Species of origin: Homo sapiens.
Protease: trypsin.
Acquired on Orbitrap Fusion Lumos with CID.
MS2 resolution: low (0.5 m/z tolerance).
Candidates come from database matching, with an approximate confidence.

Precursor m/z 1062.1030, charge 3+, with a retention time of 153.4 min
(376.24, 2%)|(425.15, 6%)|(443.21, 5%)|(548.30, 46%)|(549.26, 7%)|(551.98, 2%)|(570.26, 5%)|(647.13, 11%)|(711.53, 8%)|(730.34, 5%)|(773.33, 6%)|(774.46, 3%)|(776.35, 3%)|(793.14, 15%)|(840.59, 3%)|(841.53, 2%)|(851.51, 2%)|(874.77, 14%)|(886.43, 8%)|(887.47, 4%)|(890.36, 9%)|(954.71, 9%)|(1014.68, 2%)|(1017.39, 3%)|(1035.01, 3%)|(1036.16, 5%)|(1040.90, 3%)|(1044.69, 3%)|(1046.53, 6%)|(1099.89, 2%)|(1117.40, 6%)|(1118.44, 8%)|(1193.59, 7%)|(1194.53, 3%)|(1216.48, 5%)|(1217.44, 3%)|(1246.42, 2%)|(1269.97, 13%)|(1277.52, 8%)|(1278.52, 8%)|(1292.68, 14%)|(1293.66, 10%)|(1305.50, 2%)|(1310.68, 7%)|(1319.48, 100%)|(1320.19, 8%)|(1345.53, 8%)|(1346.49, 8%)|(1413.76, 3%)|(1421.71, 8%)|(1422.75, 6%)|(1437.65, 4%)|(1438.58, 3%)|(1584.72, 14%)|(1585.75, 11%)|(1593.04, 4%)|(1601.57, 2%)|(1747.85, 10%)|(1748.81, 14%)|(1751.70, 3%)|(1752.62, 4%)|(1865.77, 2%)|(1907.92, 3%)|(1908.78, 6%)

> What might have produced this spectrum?
(tmt)-NEDGQIC(cam)FVEYYC(cam)C(cam)PDEEVPESES
Confidence: 99%

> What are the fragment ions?
1319.48: b19++, 548.30: y5, 793.14: b11++, 1292.68: b9, 1584.72: b11, 874.77: b12++, 1269.97: b18++, 1585.75: b11 isotope, 647.13: b9++ or y6, 1747.85: b12, 1293.66: b9 isotope, 954.71: b13++, 886.43: b6, 1277.52: y11, 1421.71: b10, 1278.52: y11 isotope, 549.26: y5 isotope, 1193.59: b8, 1117.40: y10, 773.33: b5, 1422.75: b10 isotope, 1046.53: b7, 570.26: b3-H2O, 1437.65: y12, 1194.53: b8 isotope, 1438.58: y12 isotope, 1907.92: b13, 776.35: y7, 774.46: b5 isotope

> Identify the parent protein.
Cell cycle checkpoint protein RAD1 (RAD1, O60671), residues 259 to 282.

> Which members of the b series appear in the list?
b5, b6, b7, b8, b9, b10, b11, b12, b13, b18 and b19.

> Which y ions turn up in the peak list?
y5, y7, y10, y11 and y12.